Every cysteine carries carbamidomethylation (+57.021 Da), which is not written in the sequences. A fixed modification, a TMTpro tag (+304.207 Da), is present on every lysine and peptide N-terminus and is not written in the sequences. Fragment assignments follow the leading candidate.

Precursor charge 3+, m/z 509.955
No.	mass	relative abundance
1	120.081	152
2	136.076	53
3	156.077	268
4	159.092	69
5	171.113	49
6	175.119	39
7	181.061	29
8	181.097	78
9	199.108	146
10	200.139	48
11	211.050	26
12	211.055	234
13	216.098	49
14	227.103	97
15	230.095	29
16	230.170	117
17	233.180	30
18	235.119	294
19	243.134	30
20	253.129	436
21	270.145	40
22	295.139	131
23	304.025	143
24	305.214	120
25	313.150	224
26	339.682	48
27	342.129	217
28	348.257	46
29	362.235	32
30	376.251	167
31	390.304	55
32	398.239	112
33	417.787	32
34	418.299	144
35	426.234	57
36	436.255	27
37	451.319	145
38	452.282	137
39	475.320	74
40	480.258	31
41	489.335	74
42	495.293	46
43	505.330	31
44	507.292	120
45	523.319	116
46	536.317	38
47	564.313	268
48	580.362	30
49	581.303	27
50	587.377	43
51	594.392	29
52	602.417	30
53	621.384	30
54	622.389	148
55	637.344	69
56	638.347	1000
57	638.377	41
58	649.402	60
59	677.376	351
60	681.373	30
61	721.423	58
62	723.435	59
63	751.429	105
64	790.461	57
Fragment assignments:
y1+ +H	156.077
y2+ +P	253.129
y4+ +NI	480.258
y5+ +T	581.303
y6++ +P	339.682
b1+ +F	452.282
b2+ +A	523.319
b3+ +D	638.347
b4+ +I	751.429
y2-H2O+	235.119
a4+	723.435
internal PTN-H2O	295.139
internal PTN	313.150
internal PTNI	426.234
imm. F	120.081
cleaved tag	305.214
Best match: FADIVPTNIPH 99%
Monoisotopic mass: 1526.8418 Da | Cleavages seen: 9 of 10 | Observed mass: 1526.843 Da | Specificity: one end was not made by the enzyme | Order not fixed by the main ion series: N8-I9

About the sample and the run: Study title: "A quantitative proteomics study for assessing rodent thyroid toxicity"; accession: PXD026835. Sample organism: Rattus norvegicus. The sample: strain: Wistar (RjHan:WI), male; material: liver; fraction: 2. Digestion protease: trypsin. The measurements used Q Exactive HF as the mass spectrometer and HCD for fragmentation.